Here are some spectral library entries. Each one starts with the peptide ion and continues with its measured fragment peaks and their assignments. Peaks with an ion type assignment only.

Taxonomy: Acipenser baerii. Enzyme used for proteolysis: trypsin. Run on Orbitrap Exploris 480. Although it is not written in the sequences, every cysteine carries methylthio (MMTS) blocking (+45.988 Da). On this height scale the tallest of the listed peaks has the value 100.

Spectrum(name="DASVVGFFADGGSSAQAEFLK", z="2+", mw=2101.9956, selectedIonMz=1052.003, mz_array=np.array([120.081, 147.112, 256.096, 260.196, 274.102, 355.161, 373.172, 407.264, 472.248, 511.255, 536.307, 607.346, 658.319, 735.393, 806.434, 1037.526, 1094.545, 1192.561, 1209.560, 1280.610, 1427.683, 1574.753, 1631.771, 1730.831]), intensity_array=np.array([16, 11, 43, 10, 29, 66, 37, 14, 18, 13, 13, 21, 14, 11, 12, 24, 72, 12, 92, 100, 94, 27, 94, 27]), label=["imm. F", "y1", "b3-H2O", "y2", "b3", "b4-H2O", "b4", "y3", "b5", "b6-H2O", "y4", "y5", "b7-H2O", "y6", "y7", "y10", "y11", "y12-NH3", "y12", "y13", "y14", "y15", "y16", "y17"])
Confidence: 99%

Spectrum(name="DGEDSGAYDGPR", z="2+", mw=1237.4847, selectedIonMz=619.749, mz_array=np.array([102.055, 145.061, 173.056, 175.119, 187.071, 302.099, 329.193, 607.285, 735.341, 822.372, 937.404]), intensity_array=np.array([50, 18, 30, 32, 12, 24, 84, 41, 80, 93, 100]), label=["imm. E", "a2", "b2", "y1", "internal GE", "b3", "y3", "y5", "y7", "y8", "y9"])
Confidence: 99%

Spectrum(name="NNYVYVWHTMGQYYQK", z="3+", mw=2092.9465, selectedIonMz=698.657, mz_array=np.array([101.070, 104.053, 110.071, 129.101, 136.075, 147.113, 159.092, 229.097, 375.131, 392.157, 786.376, 917.422, 1018.469, 1137.517, 1155.534, 1341.613, 1603.739]), intensity_array=np.array([24, 26, 41, 54, 100, 29, 19, 45, 11, 24, 18, 26, 42, 16, 14, 18, 26]), label=["imm. Q", "imm. M", "imm. H", "y1-H2O", "imm. Y", "y1", "imm. W", "b2", "b3-NH3", "b3", "y6", "y7", "y8", "y9-H2O", "y9", "y10", "y12"])
Confidence: 99%

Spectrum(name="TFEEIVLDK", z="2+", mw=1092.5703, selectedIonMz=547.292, mz_array=np.array([120.080, 130.084, 147.112, 213.159, 221.128, 249.125, 262.139, 342.201, 354.167, 372.176, 375.224, 471.247, 474.287, 587.375, 716.419, 827.448, 845.461, 992.529]), intensity_array=np.array([21, 6, 14, 3, 100, 19, 14, 3, 5, 12, 19, 8, 16, 10, 18, 7, 45, 5]), label=["imm. F", "y1-NH3", "y1", "internal IV", "a2", "b2", "y2", "internal EIV", "internal EEI-H2O", "internal EEI", "y3", "internal EEIV", "y4", "y5", "y6", "y7-H2O", "y7", "y8"])
Confidence: 99%